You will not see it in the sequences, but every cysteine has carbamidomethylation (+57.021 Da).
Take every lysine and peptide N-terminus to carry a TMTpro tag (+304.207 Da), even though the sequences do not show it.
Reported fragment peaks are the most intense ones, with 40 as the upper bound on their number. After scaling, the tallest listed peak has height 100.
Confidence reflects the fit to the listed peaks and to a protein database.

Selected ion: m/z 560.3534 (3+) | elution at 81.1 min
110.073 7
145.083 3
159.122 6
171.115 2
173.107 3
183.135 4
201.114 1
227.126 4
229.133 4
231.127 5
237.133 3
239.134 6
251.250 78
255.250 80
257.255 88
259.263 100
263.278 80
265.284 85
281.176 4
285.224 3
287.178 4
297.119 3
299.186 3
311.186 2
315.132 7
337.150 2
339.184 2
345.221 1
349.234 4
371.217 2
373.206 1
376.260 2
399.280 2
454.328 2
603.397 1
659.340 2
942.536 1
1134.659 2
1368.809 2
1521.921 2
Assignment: KGLLNAEVAR (confidence 0.90)
Modifications: only the fixed ones; Precursor mass error: -0.2 ppm; Intensity explained: 2%; Bonds covered: 4 of 9; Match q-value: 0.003; Residues the ladder does not order: G2-L4, N5-A6, V8-R10
Peak assignments: y(2)-NH3 229.133 | y(6) 659.340 | y(3) 345.221 | y(9) 942.536 | b(6)^2+ 603.397

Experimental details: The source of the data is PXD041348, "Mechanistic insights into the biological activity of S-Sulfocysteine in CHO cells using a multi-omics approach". The sample under study is from Cricetulus griseus. Recorded for this sample: run type: fraction series; strain: CHO-K1 GS; material: cells; extract: tryptic peptides, high pH reversed-phase fraction; fraction: fraction 4. Protease used: trypsin. Instrument of acquisition: timsTOF Pro.